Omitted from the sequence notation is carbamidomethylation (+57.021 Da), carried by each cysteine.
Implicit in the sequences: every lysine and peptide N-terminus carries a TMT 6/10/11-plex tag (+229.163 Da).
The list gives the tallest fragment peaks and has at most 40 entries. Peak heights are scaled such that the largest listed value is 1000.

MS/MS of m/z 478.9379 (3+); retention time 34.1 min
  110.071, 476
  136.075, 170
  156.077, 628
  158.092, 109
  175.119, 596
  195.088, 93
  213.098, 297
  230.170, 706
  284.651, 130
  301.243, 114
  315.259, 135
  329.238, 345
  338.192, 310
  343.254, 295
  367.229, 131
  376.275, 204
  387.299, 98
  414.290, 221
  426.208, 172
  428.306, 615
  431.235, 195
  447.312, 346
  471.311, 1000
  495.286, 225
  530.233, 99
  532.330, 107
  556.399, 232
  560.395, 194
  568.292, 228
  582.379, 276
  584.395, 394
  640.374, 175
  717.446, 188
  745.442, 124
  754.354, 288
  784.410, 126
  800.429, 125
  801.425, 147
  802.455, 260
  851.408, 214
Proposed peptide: LAGLPGEHQQR
Probability: 99%
Alternatives: none in contention
Modified residues: only the fixed ones
Theoretical neutral mass: 1433.7942 Da
Matched intensity: 50%
Protein match: Protein sidekick-1 (Sdk1, Q3UH53)
Residues: 792-802
Taxon: Mus musculus
Explained peaks:
  110.071, 476 Imm-H
  136.075, 170 ?
  156.077, 628 ?
  158.092, 109 y1-NH3
  175.119, 596 y1
  195.088, 93 ?
  213.098, 297 ?
  230.170, 706 whole tag
  284.651, 130 y4++
  301.243, 114 ?
  315.259, 135 a1
  329.238, 345 ?
  338.192, 310 ?
  343.254, 295 b1
  367.229, 131 ?
  376.275, 204 ?
  387.299, 98 ?
  414.290, 221 b2
  426.208, 172 y7++
  428.306, 615 ?
  431.235, 195 y3
  447.312, 346 ?
  471.311, 1000 b3
  495.286, 225 ?
  530.233, 99 ?
  532.330, 107 ?
  556.399, 232 a4
  560.395, 194 ?
  568.292, 228 y4
  582.379, 276 ?
  584.395, 394 b4
  640.374, 175 ?
  717.446, 188 ?
  745.442, 124 ?
  754.354, 288 y6
  784.410, 126 ?
  800.429, 125 ?
  801.425, 147 ?
  802.455, 260 ?
  851.408, 214 y7

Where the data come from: Species in the dataset: Homo sapiens and Mus musculus. Sample details: method: TMT isobaric labelling, high pH reversed-phase fractionation, nanoLC-MS/MS DDA; fraction: fraction 11. Protease for the digest: trypsin. Fragmentation was carried out by HCD.